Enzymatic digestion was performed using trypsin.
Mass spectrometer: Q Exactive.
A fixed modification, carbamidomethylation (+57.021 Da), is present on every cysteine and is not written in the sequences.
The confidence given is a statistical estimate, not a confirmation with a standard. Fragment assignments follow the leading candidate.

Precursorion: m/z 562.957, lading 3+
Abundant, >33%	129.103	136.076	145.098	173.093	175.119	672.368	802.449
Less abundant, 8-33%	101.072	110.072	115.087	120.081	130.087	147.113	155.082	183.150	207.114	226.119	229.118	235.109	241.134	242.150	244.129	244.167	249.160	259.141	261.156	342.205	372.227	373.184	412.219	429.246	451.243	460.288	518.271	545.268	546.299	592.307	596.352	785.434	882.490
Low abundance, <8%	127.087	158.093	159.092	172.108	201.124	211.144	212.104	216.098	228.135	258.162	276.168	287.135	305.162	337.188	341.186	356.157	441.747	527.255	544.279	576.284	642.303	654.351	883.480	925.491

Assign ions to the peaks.
147.113 → y1 +K
372.227 → y3 +PQ
429.246 → y4 +G
592.307 → y5 +Y
802.449 → y7 +PI
173.093 → b2 +TA
244.129 → b3 +A
129.103 → y1-H2O
130.087 → y1-NH3
412.219 → y4-NH3
785.434 → y7-NH3
155.082 → b2-H2O
226.119 → b3-H2O
145.098 → a2
183.150 → internal PI-CO
207.114 → internal AY-CO
211.144 → internal PI
228.135 → internal LN
235.109 → internal AY
101.072 → imm Q
110.072 → imm H
136.076 → imm Y

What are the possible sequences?
1) TAAYLNNHPIYGPQK (prob. 0.99)